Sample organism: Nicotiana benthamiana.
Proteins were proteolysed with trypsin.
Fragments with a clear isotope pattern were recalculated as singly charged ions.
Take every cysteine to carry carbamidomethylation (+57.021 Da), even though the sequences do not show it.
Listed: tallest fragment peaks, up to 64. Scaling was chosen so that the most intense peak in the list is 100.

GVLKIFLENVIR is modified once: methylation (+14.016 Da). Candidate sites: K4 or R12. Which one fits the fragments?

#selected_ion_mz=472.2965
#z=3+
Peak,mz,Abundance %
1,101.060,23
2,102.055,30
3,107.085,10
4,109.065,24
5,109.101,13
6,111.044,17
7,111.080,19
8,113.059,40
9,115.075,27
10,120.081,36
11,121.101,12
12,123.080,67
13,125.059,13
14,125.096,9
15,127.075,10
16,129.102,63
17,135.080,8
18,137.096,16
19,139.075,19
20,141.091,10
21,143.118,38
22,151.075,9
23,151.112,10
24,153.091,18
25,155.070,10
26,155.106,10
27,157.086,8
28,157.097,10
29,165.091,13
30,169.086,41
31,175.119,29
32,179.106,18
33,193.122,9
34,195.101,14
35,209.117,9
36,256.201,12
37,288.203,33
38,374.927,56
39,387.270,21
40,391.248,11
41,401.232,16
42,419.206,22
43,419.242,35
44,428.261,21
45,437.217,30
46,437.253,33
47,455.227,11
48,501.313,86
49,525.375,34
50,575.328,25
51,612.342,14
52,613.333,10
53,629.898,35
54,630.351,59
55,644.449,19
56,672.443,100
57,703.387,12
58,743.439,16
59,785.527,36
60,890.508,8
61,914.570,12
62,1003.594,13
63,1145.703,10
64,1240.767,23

Site: K4. Peptide: GVLK[+14.0157]IFLENVIR. On the basis of y_4 at 501.313, y_5 at 630.351 and b_6 at 672.443, the site that fits is K4, not R12.

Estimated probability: 90%
Peaks accounted for: b_6 (672.443), y_4 (501.313), a_2 (129.102), y_5 (630.351), b_7 (785.527), imm F (120.081), y_10++ (629.898), b_5 (525.375), y_2 (288.203), imm E (102.055), y_1 (175.119), b_11 (1240.767), y_3 (387.270), a_6 (644.449), y_6 (743.439), y_5-H2O (612.342), y_8 (1003.594), LK[+14.0157] internal (256.201), b_8 (914.570), b_2 (157.097), y_9 (1145.703), y_5-NH3 (613.333), y_7 (890.508)